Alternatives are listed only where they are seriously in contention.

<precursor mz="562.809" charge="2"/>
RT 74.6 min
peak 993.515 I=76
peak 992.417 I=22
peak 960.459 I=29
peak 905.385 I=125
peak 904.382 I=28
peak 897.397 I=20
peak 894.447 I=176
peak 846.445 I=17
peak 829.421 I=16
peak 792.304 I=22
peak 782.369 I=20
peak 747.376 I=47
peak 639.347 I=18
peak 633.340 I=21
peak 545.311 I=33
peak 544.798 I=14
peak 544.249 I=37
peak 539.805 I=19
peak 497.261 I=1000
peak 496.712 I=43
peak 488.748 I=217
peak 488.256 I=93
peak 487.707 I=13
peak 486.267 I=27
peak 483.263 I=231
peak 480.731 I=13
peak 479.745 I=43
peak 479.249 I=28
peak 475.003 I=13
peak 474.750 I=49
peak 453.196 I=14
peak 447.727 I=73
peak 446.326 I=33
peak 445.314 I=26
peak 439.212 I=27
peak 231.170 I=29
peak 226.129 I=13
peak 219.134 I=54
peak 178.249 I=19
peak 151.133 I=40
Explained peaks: 231.170 y2 +VL, 639.347 y5 +FNF, 486.267 b4, 633.340 b5 +F, 747.376 b6 +N, 894.447 b7 +F, 447.727 b7²⁺, 993.515 b8 +V, 497.261 b8²⁺, 226.129 b2-H2O, 439.212 b7-NH3²⁺, 488.256 b8-H2O²⁺, 488.748 b8-NH3²⁺
Assignment: SREIFNFVL
Posterior probability: 0.99
Molecular formula: C53H81N13O14 | Order not fixed by the main ion series: S1-I4

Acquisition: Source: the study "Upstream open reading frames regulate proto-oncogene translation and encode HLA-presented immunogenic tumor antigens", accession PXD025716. The biological material was derived from Homo sapiens. Experimental condition: material: CD34-enriched hematopoietic progenitor cells from mobilized blood; clinical group: benign (no hematological malignancy); extract: HLA class I peptides (W6/32 immunoaffinity); method: nano-LC-MS/MS, Orbitrap Fusion Lumos, CID, positive. No digest: the peptides were measured without adding a protease. Fragmentation technique: CID.